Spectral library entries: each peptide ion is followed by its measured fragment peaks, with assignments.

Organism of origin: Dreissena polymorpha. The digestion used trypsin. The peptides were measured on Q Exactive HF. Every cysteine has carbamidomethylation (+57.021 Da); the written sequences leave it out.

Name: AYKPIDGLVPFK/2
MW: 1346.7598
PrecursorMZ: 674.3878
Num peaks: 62
110.072 3
120.081 2 F immonium
129.102 100 y1-H2O
130.087 3 y1-NH3
136.076 11 Y immonium
142.123 2
147.113 9 y1
157.097 2
159.092 4
175.119 3
183.149 6
187.144 3
197.129 2
201.124 2
207.113 12 a2
211.144 3
213.256 3
215.139 2
217.082 3
217.134 5
229.119 2
232.140 3
235.108 2 b2
245.128 5
254.150 3
258.145 2
260.198 2
286.139 7 int. IDG
292.166 7
294.181 4 y2
326.171 8 int. PID
331.208 3
373.224 1 y3-H2O
375.224 2
383.194 6 int. PIDG
385.210 2 int. DGLV
391.234 32 y3
415.195 4
444.294 2
468.283 8
482.260 2
490.303 5 y4
493.292 2 y9(2+)
496.277 13 int. PIDGL
557.341 3 y10(2+)
567.352 6
595.345 12 int. PIDGLV
613.371 2
660.410 4 y6
670.313 2
684.401 4
723.441 6
775.436 4 y7
797.494 4
868.520 3
888.529 2 y8
957.547 2 b9
985.573 24 y9
1086.519 2
1087.533 3
1113.669 1 y10
1170.568 3
Estimated confidence: 0.99

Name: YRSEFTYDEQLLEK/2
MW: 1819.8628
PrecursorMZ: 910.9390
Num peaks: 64
126.055 7
127.039 24
129.055 5
129.066 6
129.102 53 y1-H2O
130.086 43 y1-NH3
136.076 46 Y immonium
138.055 61
147.113 64 y1
159.065 6
168.066 19
171.112 5
175.119 8
186.076 15
197.130 6
204.087 24
215.139 8 int. LE-CO
240.099 7
240.134 29
243.134 15 int. LE
245.077 15 int. DE
258.112 12
258.145 85 y2-H2O
276.156 39 y2
279.095 11 int. YD
303.146 22 b2-NH3
317.182 16
320.174 8 b2
341.182 7
343.234 9
366.140 6
373.136 9 int. DEQ
389.239 43 y3
502.324 21 y4
531.729 16 b8(2+)
536.249 9 b4
596.250 18 b9(2+)
604.766 8
630.378 5 y5
651.776 6 b10-NH3(2+)
660.278 15 b10(2+)
683.312 8 b5
759.425 19 y6
767.446 6
784.358 28 b6
785.375 7
947.435 35 b7
953.518 5
1007.494 6
1061.497 5
1062.454 100 b8
1163.501 7 a9
1176.535 6
1191.494 63 b9
1208.539 7
1291.554 15 a10
1319.557 85 b10
1404.647 56 a11
1432.625 58 b11
1466.584 6
1517.737 29
1545.720 27 b12
1646.771 8 a13
1674.771 23 b13
Estimated confidence: 0.99